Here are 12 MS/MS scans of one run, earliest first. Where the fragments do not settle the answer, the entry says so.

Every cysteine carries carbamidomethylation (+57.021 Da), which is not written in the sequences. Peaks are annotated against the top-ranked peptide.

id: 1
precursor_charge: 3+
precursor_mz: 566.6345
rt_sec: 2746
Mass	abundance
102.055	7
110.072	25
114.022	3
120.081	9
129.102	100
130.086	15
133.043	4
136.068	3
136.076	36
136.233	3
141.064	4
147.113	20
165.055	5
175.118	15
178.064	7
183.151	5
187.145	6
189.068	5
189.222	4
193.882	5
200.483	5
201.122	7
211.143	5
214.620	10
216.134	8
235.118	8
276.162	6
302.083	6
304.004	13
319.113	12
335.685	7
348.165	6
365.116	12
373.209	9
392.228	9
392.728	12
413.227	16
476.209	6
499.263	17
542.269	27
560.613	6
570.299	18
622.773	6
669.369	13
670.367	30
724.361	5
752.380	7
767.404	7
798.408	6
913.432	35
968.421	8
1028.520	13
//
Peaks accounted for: 175.118 [y1]; 276.162 [y2]; 413.227 [y3]; 542.269 [y4]; 670.367 [y5]; 335.685 [y5++]; 392.228 [y6++]; 499.263 [b4]; 570.299 [b5]; 669.369 [b6]; 798.408 [b7]; 913.432 [b8]; 752.380 [b13-H2O++]; 102.055 [imm. E]; 110.072 [imm. H]; 392.728 [y6++ isotope]
Candidate sequences:
  RINDAVEDIKEHTR isolated at M+2 (99%)
Calculated monoisotopic mass: 1694.8700 Da | Intensity explained: 39% | Order taken from the database: R1-D4

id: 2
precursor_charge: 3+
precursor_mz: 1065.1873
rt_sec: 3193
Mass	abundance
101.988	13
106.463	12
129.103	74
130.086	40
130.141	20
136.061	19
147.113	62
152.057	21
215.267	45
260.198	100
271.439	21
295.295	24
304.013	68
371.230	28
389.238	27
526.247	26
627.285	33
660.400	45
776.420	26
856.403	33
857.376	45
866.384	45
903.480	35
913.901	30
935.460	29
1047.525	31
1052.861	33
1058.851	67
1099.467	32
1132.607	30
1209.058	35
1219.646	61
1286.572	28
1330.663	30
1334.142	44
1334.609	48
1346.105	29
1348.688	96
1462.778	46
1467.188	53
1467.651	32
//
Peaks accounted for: 147.113 [y1]; 260.198 [y2]; 389.238 [y3]; 660.400 [y6]; 903.480 [y8]; 1132.607 [y10]; 1219.646 [y11]; 1348.688 [y12]; 1334.142 [y24++]; 526.247 [b4]; 627.285 [b5]; 856.403 [b7]; 1286.572 [b11]; 866.384 [b15++]; 1346.105 [b24++]; 1467.188 [b26++]; 129.103 [y1-H2O]; 130.086 [y1-NH3]; 371.230 [y3-H2O]; 1330.663 [y12-H2O]; 857.376 [b15-H2O++]; 913.901 [b16-H2O++]; 1058.851 [parent-H2O+++]
Candidate sequences:
  MKEHTTQEN[Deamidated]SVESTQIESTKQDSALEIK isolated at M+1 (40%)
  MKEHTTQENSVESTQ[Deamidated]IESTKQDSALEIK isolated at M+1 (20%)
  MKEHTTQENSVESTQIESTKQDSALEIK isolated at M+2 (15%)
  MKEHTTQ[Deamidated]ENSVESTQIESTKQDSALEIK isolated at M+1 (15%)
Deamidation and a 13C precursor both add about 1 Da.
From protein: Phosphatidate cytidylyltransferase (cdsA, A0AAI8MPL8) | Organism: Helicobacter cinaedi

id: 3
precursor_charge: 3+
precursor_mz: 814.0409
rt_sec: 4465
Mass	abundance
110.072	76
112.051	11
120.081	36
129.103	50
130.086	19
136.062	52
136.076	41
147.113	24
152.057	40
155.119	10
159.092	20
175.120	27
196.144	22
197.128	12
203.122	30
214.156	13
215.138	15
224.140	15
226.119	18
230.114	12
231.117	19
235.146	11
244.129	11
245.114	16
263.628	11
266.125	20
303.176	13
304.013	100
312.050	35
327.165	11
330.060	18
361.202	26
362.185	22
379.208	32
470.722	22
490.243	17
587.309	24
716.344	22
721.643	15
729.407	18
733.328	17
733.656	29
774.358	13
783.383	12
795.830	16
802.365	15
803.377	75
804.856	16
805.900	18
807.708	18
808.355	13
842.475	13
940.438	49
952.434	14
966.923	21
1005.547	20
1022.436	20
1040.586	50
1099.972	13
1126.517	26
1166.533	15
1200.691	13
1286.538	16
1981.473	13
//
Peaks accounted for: 175.120 [y1]; 303.176 [y2]; 587.309 [y4]; 716.344 [y5]; 803.377 [y6]; 940.438 [y7]; 470.722 [y7++]; 1126.517 [y8]; 1286.538 [y9]; 966.923 [y14++]; 733.328 [y16+++]; 379.208 [b3]; 1022.436 [y15-NH3++]; 224.140 [b2-H2O]; 361.202 [b3-H2O]; 362.185 [b3-NH3]; 490.243 [b4-NH3]; 214.156 [a2]; 807.708 [parent-H2O+++]; 110.072 [imm. H]; 120.081 [imm. F]; 159.092 [imm. W]; 733.656 [y16+++ isotope]
Candidate sequences:
  QLHQLEEQFCWHSEFHQR isolated at M+1 (98%)
Calculated monoisotopic mass: 2438.0974 Da | Intensity explained: 42% | Order taken from the database: Q1-L2, L5-F9, F15-H16

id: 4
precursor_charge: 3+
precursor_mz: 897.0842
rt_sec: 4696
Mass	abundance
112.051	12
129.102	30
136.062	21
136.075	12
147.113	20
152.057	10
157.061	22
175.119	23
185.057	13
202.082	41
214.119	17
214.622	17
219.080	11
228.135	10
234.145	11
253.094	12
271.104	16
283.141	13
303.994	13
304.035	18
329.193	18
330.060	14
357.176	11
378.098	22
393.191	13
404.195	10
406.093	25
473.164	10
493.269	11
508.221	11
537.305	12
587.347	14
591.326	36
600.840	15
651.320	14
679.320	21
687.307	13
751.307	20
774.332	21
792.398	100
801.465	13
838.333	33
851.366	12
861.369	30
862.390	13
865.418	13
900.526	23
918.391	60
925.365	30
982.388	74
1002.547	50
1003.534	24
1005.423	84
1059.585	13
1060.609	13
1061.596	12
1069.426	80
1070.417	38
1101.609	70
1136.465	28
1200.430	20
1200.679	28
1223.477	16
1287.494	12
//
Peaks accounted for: 175.119 [y1]; 393.191 [y3]; 508.221 [y4]; 751.307 [y6]; 838.333 [y7]; 925.365 [y8]; 982.388 [y9]; 1069.426 [y10]; 1287.494 [y12]; 202.082 [b2]; 679.320 [b7]; 792.398 [b8]; 1002.547 [b10]; 1101.609 [b11]; 1200.679 [b12]; 600.840 [b12++]; 329.193 [y3-CH4SO]; 687.307 [y6-CH4SO]; 774.332 [y7-CH4SO]; 861.369 [y8-CH4SO]; 918.391 [y9-CH4SO]; 1005.423 [y10-CH4SO]; 1136.465 [y11-CH4SO]; 185.057 [b2-NH3]; 651.320 [a7]; 214.119 [VN internal]; 219.080 [SM internal]; 283.141 [NPA internal]; 591.326 [PATAHL internal]
Candidate sequences:
  SNPATAHLPIVVNSSMSGSSNEDM[Oxidation]AR isolated at M+1 (98%)
Calculated monoisotopic mass: 2687.2279 Da | Intensity explained: 63% | Order taken from the database: S1-N2, P3-H7, P9-I10, N13-S14, S15-M16, N21-E22, M24-A25

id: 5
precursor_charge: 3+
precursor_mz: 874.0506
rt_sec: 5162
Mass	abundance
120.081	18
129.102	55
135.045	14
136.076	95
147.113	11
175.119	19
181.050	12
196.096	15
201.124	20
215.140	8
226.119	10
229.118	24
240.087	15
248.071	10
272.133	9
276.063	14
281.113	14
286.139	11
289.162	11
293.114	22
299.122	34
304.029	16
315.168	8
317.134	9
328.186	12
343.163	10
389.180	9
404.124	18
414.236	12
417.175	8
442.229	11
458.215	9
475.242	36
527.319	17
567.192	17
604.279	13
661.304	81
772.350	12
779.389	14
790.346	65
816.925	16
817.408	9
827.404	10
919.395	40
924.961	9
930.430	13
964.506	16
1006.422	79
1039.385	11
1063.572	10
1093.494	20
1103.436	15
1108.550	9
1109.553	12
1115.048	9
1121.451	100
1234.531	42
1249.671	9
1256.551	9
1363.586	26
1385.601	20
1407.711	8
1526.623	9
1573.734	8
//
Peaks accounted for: 175.119 [y1]; 289.162 [y2]; 475.242 [y3]; 604.279 [y4]; 661.304 [y5]; 790.346 [y6]; 919.395 [y7]; 1006.422 [y8]; 1121.451 [y9]; 1234.531 [y10]; 1363.586 [y11]; 1526.623 [y12]; 527.319 [b5]; 930.430 [b8]; 1093.494 [b9]; 1256.551 [b10]; 1385.601 [b11]; 272.133 [y2-NH3]; 458.215 [y3-NH3]; 772.350 [y6-H2O]; 1103.436 [y9-H2O]; 201.124 [ID-CO internal]; 229.118 [ID internal]; 248.071 [N[Deamidated]C-CO internal]; 276.063 [N[Deamidated]C internal]; 286.139 [DAV internal]; 293.114 [YE internal]; 315.168 [KDA internal]; 404.124 [N[Deamidated]CQ internal]; 414.236 [KDAV internal]; 136.076 [imm. Y]
Candidate sequences:
  IKDAVN[Deamidated]CQYYEIDSEEGEWNR isolated at M+1 (65%)
  IKDAVNCQ[Deamidated]YYEIDSEEGEWNR isolated at M+1 (25%)
From protein: Glutamine synthetase (glnA, A0ABN0BC61) | Organism: Helicobacter cinaedi

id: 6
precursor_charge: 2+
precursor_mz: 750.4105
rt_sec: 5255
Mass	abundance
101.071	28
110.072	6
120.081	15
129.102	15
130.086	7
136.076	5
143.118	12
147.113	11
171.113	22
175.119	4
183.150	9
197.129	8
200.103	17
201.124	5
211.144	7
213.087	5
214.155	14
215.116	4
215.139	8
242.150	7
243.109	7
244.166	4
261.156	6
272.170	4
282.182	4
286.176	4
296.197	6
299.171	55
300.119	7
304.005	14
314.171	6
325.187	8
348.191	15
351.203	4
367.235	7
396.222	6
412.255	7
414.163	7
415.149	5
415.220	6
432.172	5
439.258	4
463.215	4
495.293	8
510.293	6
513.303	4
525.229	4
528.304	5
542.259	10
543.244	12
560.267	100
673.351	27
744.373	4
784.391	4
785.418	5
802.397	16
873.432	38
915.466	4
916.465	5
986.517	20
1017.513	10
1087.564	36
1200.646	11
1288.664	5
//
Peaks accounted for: 147.113 [y1]; 261.156 [y2]; 348.191 [y3]; 463.215 [y4]; 560.267 [y5]; 673.351 [y6]; 802.397 [y7]; 873.432 [y8]; 986.517 [y9]; 1087.564 [y10]; 1200.646 [y11]; 171.113 [b2]; 299.171 [b3]; 412.255 [b4]; 513.303 [b5]; 129.102 [y1-H2O]; 130.086 [y1-NH3]; 542.259 [y5-H2O]; 543.244 [y5-NH3]; 784.391 [y7-H2O]; 495.293 [b5-H2O]; 143.118 [a2]; 183.150 [LP-CO internal]; 197.129 [IT-H2O internal]; 200.103 [AQ internal]; 211.144 [LP internal]; 213.087 [PD internal]; 214.155 [QI-CO internal]; 215.139 [IT internal]; 242.150 [QI internal]; 286.176 [TLA internal]; 300.119 [PDS internal]; 314.171 [LAE internal]; 414.163 [PDSN internal]; 415.220 [TLAE internal]; 101.071 [imm. Q]
Candidate sequences:
  VAQITLAELPDSNK isolated at M+1 (99%)
Calculated monoisotopic mass: 1497.8039 Da | Intensity explained: 78% | From protein: Serine protease Do (htrA, A0AAI8QHA8) | Organism: Helicobacter cinaedi | Order taken from the database: V1-A2

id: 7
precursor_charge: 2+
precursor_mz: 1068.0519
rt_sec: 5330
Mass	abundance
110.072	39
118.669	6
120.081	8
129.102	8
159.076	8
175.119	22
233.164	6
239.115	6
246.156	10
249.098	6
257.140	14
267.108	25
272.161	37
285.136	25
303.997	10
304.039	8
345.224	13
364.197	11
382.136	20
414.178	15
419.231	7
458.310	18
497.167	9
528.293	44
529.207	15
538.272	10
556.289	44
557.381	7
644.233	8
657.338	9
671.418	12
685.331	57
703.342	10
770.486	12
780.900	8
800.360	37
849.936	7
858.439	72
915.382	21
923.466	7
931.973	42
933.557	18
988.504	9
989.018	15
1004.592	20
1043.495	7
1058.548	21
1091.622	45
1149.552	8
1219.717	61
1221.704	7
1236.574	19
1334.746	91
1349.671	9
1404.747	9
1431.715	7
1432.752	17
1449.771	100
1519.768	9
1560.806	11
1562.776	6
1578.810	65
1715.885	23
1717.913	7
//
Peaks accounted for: 175.119 [y1]; 246.156 [y2]; 345.224 [y3]; 458.310 [y4]; 557.381 [y5]; 671.418 [y6]; 770.486 [y7]; 933.557 [y8]; 1004.592 [y9]; 1091.622 [y10]; 1219.717 [y11]; 1334.746 [y12]; 1449.771 [y13]; 1578.810 [y14]; 1715.885 [y15]; 858.439 [y15++]; 931.973 [y16++]; 159.076 [b2]; 272.161 [b3]; 419.231 [b4]; 556.289 [b5]; 685.331 [b6]; 800.360 [b7]; 915.382 [b8]; 1432.752 [y13-NH3]; 1560.806 [y14-H2O]; 780.900 [y14-H2O++]; 849.936 [y15-NH3++]; 923.466 [y16-NH3++]; 538.272 [b5-H2O]; 528.293 [a5]; 657.338 [a6]; 1058.548 [parent-H2O++]; 239.115 [HE-CO internal]; 249.098 [HE-H2O internal]; 257.140 [FH-CO internal]; 267.108 [HE internal]; 285.136 [FH internal]; 382.136 [HEN[Deamidated] internal]; 414.178 [FHE internal]; 497.167 [HEN[Deamidated]D internal]; 529.207 [FHEN[Deamidated] internal]; 110.072 [imm. H]; 120.081 [imm. F]
Candidate sequences:
  SAIFHEN[Deamidated]DKSAYVNVLVAR isolated at M+1 (90%)
Calculated monoisotopic mass: 2133.0855 Da | Intensity explained: 87% | From protein: Lipoprotein (HCBAA847_2157, A0AAI8QI34) | Organism: Helicobacter cinaedi | Order taken from the database: S1-A2

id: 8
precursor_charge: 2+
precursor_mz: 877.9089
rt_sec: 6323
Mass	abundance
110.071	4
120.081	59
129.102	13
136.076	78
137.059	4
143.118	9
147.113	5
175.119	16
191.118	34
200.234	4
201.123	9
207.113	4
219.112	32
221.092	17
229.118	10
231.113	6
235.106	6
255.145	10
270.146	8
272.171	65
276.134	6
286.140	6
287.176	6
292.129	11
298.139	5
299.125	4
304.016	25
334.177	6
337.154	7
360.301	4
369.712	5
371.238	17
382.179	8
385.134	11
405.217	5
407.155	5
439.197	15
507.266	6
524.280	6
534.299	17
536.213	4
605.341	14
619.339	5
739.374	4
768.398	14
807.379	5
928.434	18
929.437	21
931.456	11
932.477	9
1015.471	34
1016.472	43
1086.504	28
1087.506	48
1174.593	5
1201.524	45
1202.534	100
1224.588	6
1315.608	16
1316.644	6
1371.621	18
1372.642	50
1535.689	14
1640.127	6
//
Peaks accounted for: 175.119 [y1]; 272.171 [y2]; 371.238 [y3]; 534.299 [y4]; 605.341 [y5]; 768.398 [y6]; 928.434 [y7]; 1015.471 [y8]; 1086.504 [y9]; 1201.524 [y10]; 1371.621 [y12]; 219.112 [b2]; 382.179 [b3]; 439.197 [b4]; 255.145 [y2-NH3]; 807.379 [b8-H2O]; 191.118 [a2]; 201.123 [ID-CO internal]; 207.113 [AY-CO internal]; 221.092 [YG internal]; 229.118 [ID internal]; 235.106 [AY internal]; 286.140 [GID internal]; 292.129 [AYG internal]; 334.177 [YGI internal]; 120.081 [imm. F]; 136.076 [imm. Y]; 929.437 [y7 isotope]; 1016.472 [y8 isotope]; 1087.506 [y9 isotope]; 1202.534 [y10 isotope]
Candidate sequences:
  FAYGIDASCYAYVPR isolated at M+2 (99%)
Calculated monoisotopic mass: 1751.7977 Da | Intensity explained: 74% | From protein: D-lactate dehydrogenase (cytochrome) (HCBAA847_2221, A0AAI8MQB9) | Organism: Helicobacter cinaedi | Order taken from the database: F1-A2

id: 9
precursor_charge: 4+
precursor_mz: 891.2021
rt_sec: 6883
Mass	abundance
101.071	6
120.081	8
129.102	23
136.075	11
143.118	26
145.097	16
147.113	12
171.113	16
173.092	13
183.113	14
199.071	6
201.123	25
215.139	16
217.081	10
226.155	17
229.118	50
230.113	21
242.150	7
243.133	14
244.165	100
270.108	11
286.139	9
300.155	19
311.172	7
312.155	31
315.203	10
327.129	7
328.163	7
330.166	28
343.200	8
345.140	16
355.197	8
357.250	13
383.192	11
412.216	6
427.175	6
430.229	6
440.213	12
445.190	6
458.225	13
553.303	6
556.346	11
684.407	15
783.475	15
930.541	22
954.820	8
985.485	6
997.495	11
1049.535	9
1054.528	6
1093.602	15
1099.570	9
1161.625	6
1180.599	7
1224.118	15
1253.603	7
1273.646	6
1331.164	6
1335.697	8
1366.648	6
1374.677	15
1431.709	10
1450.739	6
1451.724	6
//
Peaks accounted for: 147.113 [y1]; 244.165 [y2]; 357.250 [y3]; 556.346 [y5]; 684.407 [y6]; 783.475 [y7]; 930.541 [y8]; 1093.602 [y9]; 1335.697 [y11]; 1450.739 [y12]; 985.485 [y16++]; 1049.535 [y17++]; 1180.599 [y19++]; 1224.118 [y20++]; 1273.646 [y21++]; 1331.164 [y22++]; 1374.677 [y23++]; 997.495 [y25+++]; 229.118 [b2]; 330.166 [b3]; 458.225 [b5]; 129.102 [y1-H2O]; 226.155 [y2-H2O]; 312.155 [b3-H2O]; 383.192 [b4-H2O]; 440.213 [b5-H2O]; 553.303 [b6-H2O]; 201.123 [a2]; 430.229 [a5]; 143.118 [GI-CO internal]; 145.097 [TA-CO internal]; 171.113 [GI internal]; 173.092 [TA internal]; 199.071 [DT-H2O internal]; 215.139 [IE-CO internal]; 217.081 [DT internal]; 230.113 [TAG internal]; 242.150 [QI internal]; 243.133 [IE internal]; 300.155 [GIE internal]; 328.163 [QAQ internal]; 343.200 [VKD internal]; 345.140 [DTAG internal]; 445.190 [ELSD internal]; 101.071 [imm. Q]; 120.081 [imm. F]; 136.075 [imm. Y]
Candidate sequences:
  LDTAGIELSDVSYVKDEFKDNQYFVQAQIPK isolated at M+1 (99%)
Calculated monoisotopic mass: 3559.7722 Da | Intensity explained: 84% | Order taken from the database: L1-D2, A4-G5, E7-L8, Y13-V14, D16-K19, N21-Q22, A27-Q28

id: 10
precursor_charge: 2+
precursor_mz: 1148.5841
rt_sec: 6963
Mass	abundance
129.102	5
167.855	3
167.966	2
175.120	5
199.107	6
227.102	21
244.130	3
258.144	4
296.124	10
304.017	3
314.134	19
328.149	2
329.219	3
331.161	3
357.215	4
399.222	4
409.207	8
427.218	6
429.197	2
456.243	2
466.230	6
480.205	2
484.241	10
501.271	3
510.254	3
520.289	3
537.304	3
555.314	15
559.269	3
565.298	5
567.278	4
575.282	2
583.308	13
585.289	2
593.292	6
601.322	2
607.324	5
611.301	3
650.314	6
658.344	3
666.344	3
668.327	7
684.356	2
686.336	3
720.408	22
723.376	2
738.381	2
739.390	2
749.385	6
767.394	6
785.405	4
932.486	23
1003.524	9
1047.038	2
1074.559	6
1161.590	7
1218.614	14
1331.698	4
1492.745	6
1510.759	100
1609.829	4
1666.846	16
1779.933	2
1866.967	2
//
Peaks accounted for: 175.120 [y1]; 520.289 [y4]; 607.324 [y5]; 720.408 [y6]; 1510.759 [y14]; 1609.829 [y15]; 1666.846 [y16]; 1779.933 [y17]; 1866.967 [y18]; 1047.038 [y20++]; 429.197 [b4]; 686.336 [b7]; 785.405 [b8]; 1492.745 [y14-H2O]; 611.301 [b6-H2O]; 668.327 [b7-H2O]; 767.394 [b8-H2O]; 658.344 [a7]; 199.107 [TP internal]; 227.102 [PE internal]; 258.144 [SLG internal]; 296.124 [PES-H2O internal]; 314.134 [PES internal]; 328.149 [TPE internal]; 357.215 [SLGV internal]; 427.218 [PESL internal]; 484.241 [PESLG internal]; 583.308 [PESLGV internal]
Candidate sequences:
  TTPESLGVYLGSAAP[Oxidation]DLSTMIR isolated at M+1 (85%)
Calculated monoisotopic mass: 2294.1464 Da | Intensity explained: 62% | Order taken from the database: P3-E4, Y9-D16, T19-I21

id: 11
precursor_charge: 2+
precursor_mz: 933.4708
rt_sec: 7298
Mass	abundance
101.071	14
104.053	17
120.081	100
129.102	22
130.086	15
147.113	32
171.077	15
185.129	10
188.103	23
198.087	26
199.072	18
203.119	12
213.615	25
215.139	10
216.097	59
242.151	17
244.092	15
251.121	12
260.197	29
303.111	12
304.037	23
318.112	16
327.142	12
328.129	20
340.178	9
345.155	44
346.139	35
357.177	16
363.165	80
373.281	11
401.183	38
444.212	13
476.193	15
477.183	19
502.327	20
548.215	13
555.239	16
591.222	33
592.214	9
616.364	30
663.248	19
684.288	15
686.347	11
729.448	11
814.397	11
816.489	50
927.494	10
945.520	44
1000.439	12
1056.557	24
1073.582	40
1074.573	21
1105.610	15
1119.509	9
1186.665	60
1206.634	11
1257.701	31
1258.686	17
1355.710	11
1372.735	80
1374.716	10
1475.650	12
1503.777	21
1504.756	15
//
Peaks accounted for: 147.113 [y1]; 260.197 [y2]; 373.281 [y3]; 502.327 [y4]; 616.364 [y5]; 729.448 [y6]; 816.489 [y7]; 945.520 [y8]; 1073.582 [y9]; 1186.665 [y10]; 1257.701 [y11]; 1372.735 [y12]; 1503.777 [y13]; 216.097 [b2]; 363.165 [b3]; 129.102 [y1-H2O]; 130.086 [y1-NH3]; 1056.557 [y9-NH3]; 1355.710 [y12-NH3]; 198.087 [b2-H2O]; 199.072 [b2-NH3]; 345.155 [b3-H2O]; 346.139 [b3-NH3]; 476.193 [b4-H2O]; 477.183 [b4-NH3]; 591.222 [b5-H2O]; 592.214 [b5-NH3]; 663.248 [b6-NH3]; 1475.650 [b13-H2O]; 101.071 [a1]; 188.103 [a2]; 185.129 [AL internal]; 242.151 [LQ internal]; 244.092 [NE internal]; 318.112 [MN[Deamidated]A internal]; 357.177 [LNE internal]; 444.212 [ESLN internal]; 104.053 [imm. M]; 120.081 [imm. F]
Candidate sequences:
  QSFMN[Deamidated]ALQESLNEILK (90%)
Calculated monoisotopic mass: 1864.9241 Da | Intensity explained: 75% | From protein: signal-recognition-particle GTPase (ffh, A0AAI8QFB6) | Organism: Helicobacter cinaedi | Order taken from the database: Q1-S2

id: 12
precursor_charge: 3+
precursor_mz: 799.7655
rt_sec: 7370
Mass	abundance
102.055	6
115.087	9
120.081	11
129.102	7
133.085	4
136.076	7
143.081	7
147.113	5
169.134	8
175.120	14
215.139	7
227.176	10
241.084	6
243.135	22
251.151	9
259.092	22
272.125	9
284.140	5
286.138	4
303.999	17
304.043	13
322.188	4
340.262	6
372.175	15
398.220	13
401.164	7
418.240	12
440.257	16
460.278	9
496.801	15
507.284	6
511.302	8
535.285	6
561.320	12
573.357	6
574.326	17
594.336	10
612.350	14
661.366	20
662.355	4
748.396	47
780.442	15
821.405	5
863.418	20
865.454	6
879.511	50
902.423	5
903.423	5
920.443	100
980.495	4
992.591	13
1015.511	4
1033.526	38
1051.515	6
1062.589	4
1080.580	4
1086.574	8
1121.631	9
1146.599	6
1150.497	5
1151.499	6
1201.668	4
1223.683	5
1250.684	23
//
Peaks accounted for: 175.120 [y1]; 418.240 [y4]; 574.326 [y6]; 661.366 [y7]; 748.396 [y8]; 863.418 [y9]; 920.443 [y10]; 1033.526 [y11]; 1146.599 [y12]; 251.151 [b2]; 398.220 [b3]; 511.302 [b4]; 612.350 [b5]; 780.442 [b7]; 879.511 [b8]; 440.257 [b8++]; 992.591 [b9]; 496.801 [b9++]; 1121.631 [b10]; 561.320 [b10++]; 1250.684 [b11]; 902.423 [y10-H2O]; 903.423 [y10-NH3]; 1015.511 [y11-H2O]; 594.336 [b5-H2O]; 215.139 [IT internal]; 227.176 [IL internal]; 241.084 [EE-H2O internal]; 243.135 [IE internal]; 259.092 [EE internal]; 286.138 [LGD internal]; 372.175 [IEE internal]; 102.055 [imm. E]; 120.081 [imm. F]
Candidate sequences:
  IHFITPAVIEEILGDSSGVSGVR isolated at M+1 (99%)
Calculated monoisotopic mass: 2395.2747 Da | Intensity explained: 75% | From protein: Thioredoxin reductase (trxB_1, A0AAI8MK11) | Organism: Helicobacter cinaedi | Order taken from the database: I1-H2, P6-A7, G18-V19, S20-V22

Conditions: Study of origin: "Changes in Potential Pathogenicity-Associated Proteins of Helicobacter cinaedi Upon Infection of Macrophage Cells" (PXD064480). Source species: Helicobacter cinaedi CCUG 18818 = ATCC BAA-847. Protease: trypsin. Mass spectrometer: Q Exactive HF.